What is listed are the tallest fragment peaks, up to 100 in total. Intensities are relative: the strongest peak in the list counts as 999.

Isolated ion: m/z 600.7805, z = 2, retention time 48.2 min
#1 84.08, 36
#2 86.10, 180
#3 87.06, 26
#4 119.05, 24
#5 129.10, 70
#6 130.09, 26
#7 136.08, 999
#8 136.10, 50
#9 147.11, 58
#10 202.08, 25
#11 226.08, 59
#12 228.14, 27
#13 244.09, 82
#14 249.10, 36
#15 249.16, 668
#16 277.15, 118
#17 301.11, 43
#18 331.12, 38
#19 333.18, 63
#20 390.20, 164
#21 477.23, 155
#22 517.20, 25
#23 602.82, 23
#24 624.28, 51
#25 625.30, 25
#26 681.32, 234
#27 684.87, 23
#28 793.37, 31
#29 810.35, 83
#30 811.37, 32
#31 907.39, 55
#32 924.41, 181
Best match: YLNEGFSGGEK (almost certain, 99%)
PTMs: none
Elemental formula: C53H77N13O19
Precursor mass error: +0.5 ppm
Intensity explained: 92%
Cleavages seen: 7 of 10
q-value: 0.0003
Protein's organism: Streptococcus pneumoniae
Peak labels: imm(K-NH3) (84.08) | imm(L/I) (86.10) | imm(N) (87.06) | y1-H2O (129.10) | y1-NH3 (130.09) | imm(Y) (136.08) | y1 (147.11) | int. SGG (202.08) | int. NE-H2O (226.08) | int. NE (244.09) | a2 (249.16) | b2 (277.15) | int. NEG (301.11) | int. SGGE (331.12) | y3 (333.18) | y4 (390.20) | y5 (477.23) | y7 (681.32) | b7-H2O (793.37) | y8 (810.35) | b7 (811.37) | b9-H2O (907.39) | y9 (924.41)

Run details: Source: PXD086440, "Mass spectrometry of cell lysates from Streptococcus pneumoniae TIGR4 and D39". Species listed for the study: Streptococcus pneumoniae TIGR4 and Streptococcus pneumoniae D39. Sample conditions: strain: D39; genotype: wild type; material: cell lysate; extract: size-exclusion fractions 4-5, >10 kDa, SDS-PAGE band. The protease here was trypsin. MS/MS on Q Exactive HF, fragmentation by HCD.